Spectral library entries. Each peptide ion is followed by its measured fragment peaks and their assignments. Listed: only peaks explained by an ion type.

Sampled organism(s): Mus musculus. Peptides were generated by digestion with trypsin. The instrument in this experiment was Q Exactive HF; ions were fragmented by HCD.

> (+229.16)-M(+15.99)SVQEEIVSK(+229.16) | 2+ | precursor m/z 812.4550
230.170 100 whole tag
376.275 25 y1
377.206 4 b1
400.239 20 b2-CH4SO
445.298 6 y2-H2O
463.308 39 y2
499.308 16 b3-CH4SO
562.377 25 y3
627.366 13 b4-CH4SO
675.460 14 y4
756.408 20 b5-CH4SO
780.456 26 p-CH4SO(2+)
804.501 14 y5
885.453 29 b6-CH4SO
933.543 13 y6
998.534 16 b7-CH4SO
1097.602 7 b8-CH4SO
1160.666 4 y8
Conf.: secure, 99%

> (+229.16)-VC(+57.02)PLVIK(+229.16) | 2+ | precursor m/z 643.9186
133.043 4 C(cam) immonium
183.149 6 int. PL-CO
211.144 9 int. PL
230.170 100 whole tag
258.090 4 int. C(+57.02)P
301.243 26 a1
310.212 9 int. PLV
329.238 34 b1
371.175 22 int. C(+57.02)PL
376.275 34 y1
461.275 13 a2
470.244 10 int. C(+57.02)PLV
489.269 27 b2
489.360 29 y2
586.323 2 b3
588.428 15 y3
671.411 9 a4
699.407 22 b4
701.511 2 y4
770.482 8 a5
798.475 18 b5
798.565 17 y5
911.557 4 b6
958.599 8 y6
Conf.: secure, 99%